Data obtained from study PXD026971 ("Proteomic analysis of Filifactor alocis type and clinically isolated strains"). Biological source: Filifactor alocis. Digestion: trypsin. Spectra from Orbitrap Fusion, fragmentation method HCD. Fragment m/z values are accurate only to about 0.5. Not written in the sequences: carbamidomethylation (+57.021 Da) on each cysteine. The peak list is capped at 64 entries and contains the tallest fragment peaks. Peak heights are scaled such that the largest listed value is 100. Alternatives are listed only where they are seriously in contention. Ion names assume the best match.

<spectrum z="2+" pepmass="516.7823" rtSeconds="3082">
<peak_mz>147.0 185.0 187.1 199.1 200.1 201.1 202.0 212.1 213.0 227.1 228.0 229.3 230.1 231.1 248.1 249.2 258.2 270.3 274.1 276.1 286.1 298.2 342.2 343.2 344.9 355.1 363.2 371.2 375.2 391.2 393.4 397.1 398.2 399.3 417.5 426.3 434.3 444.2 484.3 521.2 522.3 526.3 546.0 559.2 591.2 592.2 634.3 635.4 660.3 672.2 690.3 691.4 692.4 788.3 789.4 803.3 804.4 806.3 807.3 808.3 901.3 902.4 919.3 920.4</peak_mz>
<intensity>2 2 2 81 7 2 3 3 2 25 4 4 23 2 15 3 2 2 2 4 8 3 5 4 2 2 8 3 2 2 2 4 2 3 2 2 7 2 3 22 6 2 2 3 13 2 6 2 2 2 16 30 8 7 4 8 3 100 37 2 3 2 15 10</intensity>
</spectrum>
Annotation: 147.0 y1 +K; 248.1 y2 +T; 363.2 y3 +D; 434.3 y4 +A; 521.2 y5 +S; 634.3 y6 +I; 691.4 y7 +G; 806.3 y8 +D; 919.3 y9 +L; 227.1 b2 +LL; 342.2 b3 +D; 399.3 b4 +G; 230.1 y2-H2O; 788.3 y8-H2O; 901.3 y9-H2O; 199.1 a2; 371.2 a4; 484.3 a5; 522.3 y5+i; 635.4 y6+i; 692.4 y7+i; 807.3 y8+i; 920.4 y9+i
Proposed peptide: LLDGISADTK
Confidence: 99%
Lower-ranked matches: none
Formula: C44H77N11O17
Precursor mass error: +0.2 ppm
Intensity explained: 75%
Bonds covered: 9 of 9
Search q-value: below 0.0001
Organism: Filifactor alocis
Residues whose order the peaks leave open: none